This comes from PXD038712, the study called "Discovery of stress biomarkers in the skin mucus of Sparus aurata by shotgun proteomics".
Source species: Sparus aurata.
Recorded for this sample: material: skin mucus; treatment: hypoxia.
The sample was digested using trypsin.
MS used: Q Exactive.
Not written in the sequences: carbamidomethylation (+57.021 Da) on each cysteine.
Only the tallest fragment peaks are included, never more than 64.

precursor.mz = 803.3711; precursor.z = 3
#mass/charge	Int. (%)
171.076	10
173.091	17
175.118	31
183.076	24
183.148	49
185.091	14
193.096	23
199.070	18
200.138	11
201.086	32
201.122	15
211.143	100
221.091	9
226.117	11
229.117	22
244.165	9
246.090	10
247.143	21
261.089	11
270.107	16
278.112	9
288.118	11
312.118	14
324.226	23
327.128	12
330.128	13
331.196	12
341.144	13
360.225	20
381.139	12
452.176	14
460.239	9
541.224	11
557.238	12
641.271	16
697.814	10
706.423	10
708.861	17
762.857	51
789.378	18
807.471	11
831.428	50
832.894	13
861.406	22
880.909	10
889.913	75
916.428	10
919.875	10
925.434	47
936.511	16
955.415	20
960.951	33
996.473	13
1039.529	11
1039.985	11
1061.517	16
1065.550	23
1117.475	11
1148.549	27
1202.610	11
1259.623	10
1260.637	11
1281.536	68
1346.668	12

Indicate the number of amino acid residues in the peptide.
It has 25 residues.

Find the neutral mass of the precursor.
M = (m/z − 1.00728) × 3 = 2407.091 Da.

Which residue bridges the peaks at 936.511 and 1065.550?
The distance between the peaks is 129.039, which fits the residue mass of glutamate (E), 129.043.

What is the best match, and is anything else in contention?
1. EAESAAAGGSGSSSGHEETFASLLR, 0.99

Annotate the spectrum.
[(175.118, "y1"), (706.423, "y6"), (807.471, "y7"), (936.511, "y8"), (1065.550, "y9"), (1202.610, "y10"), (1259.623, "y11"), (1346.668, "y12"), (789.378, "y15++"), (832.894, "y16++"), (861.406, "y17++"), (889.913, "y18++"), (925.434, "y19++"), (960.951, "y20++"), (996.473, "y21++"), (1039.985, "y22++"), (201.086, "b2"), (330.128, "b3"), (880.909, "y18-H2O++"), (916.428, "y19-H2O++"), (183.076, "b2-H2O"), (312.118, "b3-H2O"), (541.224, "b6-H2O"), (173.091, "a2"), (270.107, "internal AES-H2O"), (288.118, "internal AES")]

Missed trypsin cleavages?
None.